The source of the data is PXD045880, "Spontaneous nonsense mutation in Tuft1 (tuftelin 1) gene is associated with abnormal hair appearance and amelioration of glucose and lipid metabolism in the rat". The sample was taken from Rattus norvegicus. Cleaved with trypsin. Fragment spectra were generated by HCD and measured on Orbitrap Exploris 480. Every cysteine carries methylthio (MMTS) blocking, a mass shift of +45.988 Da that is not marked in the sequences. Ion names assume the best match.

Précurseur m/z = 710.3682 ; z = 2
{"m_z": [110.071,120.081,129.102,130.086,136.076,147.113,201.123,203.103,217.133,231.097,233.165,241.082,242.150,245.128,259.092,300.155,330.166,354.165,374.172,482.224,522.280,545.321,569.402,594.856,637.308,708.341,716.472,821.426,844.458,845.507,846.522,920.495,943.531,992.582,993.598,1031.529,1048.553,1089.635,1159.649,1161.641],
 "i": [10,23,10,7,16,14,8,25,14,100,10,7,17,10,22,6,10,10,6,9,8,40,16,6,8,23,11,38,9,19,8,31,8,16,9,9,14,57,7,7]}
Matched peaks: y1-H2O (129.102) | y1-NH3 (130.086) | y1 (147.113) | a2 (231.097) | b2-H2O (241.082) | int. LQ (242.150) | b2 (259.092) | int. IAD (300.155) | b3-H2O (354.165) | b4-H2O (482.224) | y4 (522.280) | y5 (637.308) | y6 (708.341) | y7 (821.426) | y8 (920.495) | y9-NH3 (1031.529) | y9 (1048.553) | y10 (1161.641)
Plausible peptides:
  EELQVIADLCIK: 0.99
Modifications: only the fixed ones
Chemical formula: C61H106N14O20S2
Theoretical neutral mass: 1418.7149 Da
Bonds covered: 8 of 11
Stretches of unproven order: L9-I11